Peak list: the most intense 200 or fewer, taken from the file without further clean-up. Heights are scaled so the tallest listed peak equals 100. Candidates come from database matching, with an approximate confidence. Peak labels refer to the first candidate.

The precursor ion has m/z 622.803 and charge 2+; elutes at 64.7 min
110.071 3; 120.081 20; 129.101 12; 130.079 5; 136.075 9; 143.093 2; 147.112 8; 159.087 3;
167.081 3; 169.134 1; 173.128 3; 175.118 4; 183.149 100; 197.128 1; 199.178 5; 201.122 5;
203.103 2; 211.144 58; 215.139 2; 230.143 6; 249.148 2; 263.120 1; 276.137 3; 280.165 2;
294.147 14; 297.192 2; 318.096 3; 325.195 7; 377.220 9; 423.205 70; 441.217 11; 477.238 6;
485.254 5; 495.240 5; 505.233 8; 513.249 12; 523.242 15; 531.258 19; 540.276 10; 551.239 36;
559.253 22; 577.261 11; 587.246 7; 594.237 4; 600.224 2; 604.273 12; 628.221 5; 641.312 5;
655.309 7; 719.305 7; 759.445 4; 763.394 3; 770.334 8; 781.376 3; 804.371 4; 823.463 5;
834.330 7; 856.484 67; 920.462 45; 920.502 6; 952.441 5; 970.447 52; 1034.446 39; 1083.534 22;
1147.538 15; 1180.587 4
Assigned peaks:
| m/z | ion |
|---|---|
| 147.112 | y1 |
| 294.147 | y2 |
| 441.217 | y3 |
| 604.273 | y4 |
| 719.305 | y5 |
| 834.330 | y6 |
| 1034.446 | y8 |
| 1147.538 | y9 |
| 211.144 | b2 |
| 641.312 | b6 |
| 804.371 | b7 |
| 129.101 | y1-H2O |
| 276.137 | y2-H2O |
| 377.220 | y3-CH4SO |
| 423.205 | y3-H2O |
| 587.246 | y4-NH3 |
| 655.309 | y5-CH4SO |
| 770.334 | y6-CH4SO |
| 970.447 | y8-CH4SO |
| 1083.534 | y9-CH4SO |
| 183.149 | a2 |
| 120.081 | immonium F |
| 136.075 | immonium Y |
Match: PLLSDDYFM[+15.9949]K - strong, 90%
Mods: oxidation on M9; Theoretical neutral mass: 1243.5795 Da; Share of listed intensity explained: 58%; Bonds covered: 8 of 9; Peptide ends: one end was not made by the enzyme

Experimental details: The proteins were cleaved with trypsin.